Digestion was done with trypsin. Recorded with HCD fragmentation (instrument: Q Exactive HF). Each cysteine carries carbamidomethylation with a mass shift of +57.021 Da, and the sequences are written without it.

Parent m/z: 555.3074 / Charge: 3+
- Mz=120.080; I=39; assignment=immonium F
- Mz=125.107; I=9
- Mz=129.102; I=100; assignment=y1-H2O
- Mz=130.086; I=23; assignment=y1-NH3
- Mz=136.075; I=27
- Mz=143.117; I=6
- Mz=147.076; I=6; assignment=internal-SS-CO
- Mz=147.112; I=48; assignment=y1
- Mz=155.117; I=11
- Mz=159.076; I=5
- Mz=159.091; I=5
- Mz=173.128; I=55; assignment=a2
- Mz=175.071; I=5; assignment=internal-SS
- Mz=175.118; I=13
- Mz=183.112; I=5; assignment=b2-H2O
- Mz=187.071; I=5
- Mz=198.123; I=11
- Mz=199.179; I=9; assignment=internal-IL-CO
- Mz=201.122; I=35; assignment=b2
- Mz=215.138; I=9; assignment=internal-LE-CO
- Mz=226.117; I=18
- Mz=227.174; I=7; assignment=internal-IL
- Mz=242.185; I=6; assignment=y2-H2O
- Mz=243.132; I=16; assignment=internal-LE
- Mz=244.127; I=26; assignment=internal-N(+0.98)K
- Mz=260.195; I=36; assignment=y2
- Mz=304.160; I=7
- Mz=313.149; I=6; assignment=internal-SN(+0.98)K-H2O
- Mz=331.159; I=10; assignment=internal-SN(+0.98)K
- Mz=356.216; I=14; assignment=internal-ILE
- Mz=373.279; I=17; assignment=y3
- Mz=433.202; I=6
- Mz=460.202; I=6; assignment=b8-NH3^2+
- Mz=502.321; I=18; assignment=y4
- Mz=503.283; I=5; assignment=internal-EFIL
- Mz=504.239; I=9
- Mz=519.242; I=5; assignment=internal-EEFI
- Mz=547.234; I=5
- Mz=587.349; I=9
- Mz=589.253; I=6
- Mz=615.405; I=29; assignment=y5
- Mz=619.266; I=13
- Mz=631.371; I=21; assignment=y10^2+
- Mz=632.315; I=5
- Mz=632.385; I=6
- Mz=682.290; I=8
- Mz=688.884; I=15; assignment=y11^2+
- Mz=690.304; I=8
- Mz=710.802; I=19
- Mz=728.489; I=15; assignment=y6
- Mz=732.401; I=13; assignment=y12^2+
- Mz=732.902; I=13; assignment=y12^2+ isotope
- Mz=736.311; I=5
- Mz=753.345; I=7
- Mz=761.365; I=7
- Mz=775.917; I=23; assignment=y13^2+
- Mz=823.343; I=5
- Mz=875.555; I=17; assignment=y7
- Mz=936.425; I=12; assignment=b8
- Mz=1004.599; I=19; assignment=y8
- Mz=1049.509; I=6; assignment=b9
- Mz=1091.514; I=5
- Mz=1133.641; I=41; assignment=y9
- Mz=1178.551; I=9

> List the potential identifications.
LSSN(+0.98)KEEFILEILK - 0.99

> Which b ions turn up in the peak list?
b2, b8 and b9.

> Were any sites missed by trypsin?
Yes: after K5 (1 in all).

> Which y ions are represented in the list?
y1, y2, y3, y4, y5, y6, y7, y8, y9, y10, y11, y12 and y13.

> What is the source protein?
Titin (Ttn, A2ASS6), residues 34689 to 34702.